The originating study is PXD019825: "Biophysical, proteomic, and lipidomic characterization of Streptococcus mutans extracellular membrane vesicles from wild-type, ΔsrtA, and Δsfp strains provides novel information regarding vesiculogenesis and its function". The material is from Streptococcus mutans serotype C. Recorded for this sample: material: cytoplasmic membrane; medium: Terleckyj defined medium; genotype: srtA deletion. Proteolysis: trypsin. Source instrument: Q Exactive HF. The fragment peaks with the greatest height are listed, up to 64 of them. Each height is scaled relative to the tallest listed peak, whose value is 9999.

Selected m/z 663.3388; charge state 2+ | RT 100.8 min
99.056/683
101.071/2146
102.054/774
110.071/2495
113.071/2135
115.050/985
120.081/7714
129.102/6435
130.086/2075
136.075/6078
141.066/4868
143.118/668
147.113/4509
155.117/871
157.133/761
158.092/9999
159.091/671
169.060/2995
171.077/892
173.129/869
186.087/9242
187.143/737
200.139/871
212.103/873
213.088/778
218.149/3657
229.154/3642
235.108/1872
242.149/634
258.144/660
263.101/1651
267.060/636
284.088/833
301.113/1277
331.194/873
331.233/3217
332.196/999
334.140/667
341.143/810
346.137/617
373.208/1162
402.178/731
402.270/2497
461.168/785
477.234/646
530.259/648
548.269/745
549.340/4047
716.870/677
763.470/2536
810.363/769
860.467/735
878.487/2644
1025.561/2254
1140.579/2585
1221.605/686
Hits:
#1 NADFDTIFALAK [secure, 99%]
Precursor error: -2.5 ppm
Matched intensity: 64%
Protein: Glutamate--tRNA ligase (gltX, Q8DVX9)
Protein positions: 334-345
Measured neutral mass: 1324.663 Da
Order taken from the database: N1-A2, T6-I7
Peak identities:
158.09: a2
186.09: b2
120.08: Imm-F
129.10: y1-H2O
147.11: y1
549.34: y5
218.15: y2
331.23: y3
169.06: b2-NH3
878.49: y8
1140.58: y10
763.47: y7
402.27: y4
1025.56: y9
130.09: y1-NH3
235.11: int. DF-CO
263.10: int. DF
301.11: b3
332.20: int. IFA
200.14: y2-H2O
284.09: b3-NH3
334.14: int. ADF
477.23: int. FDTI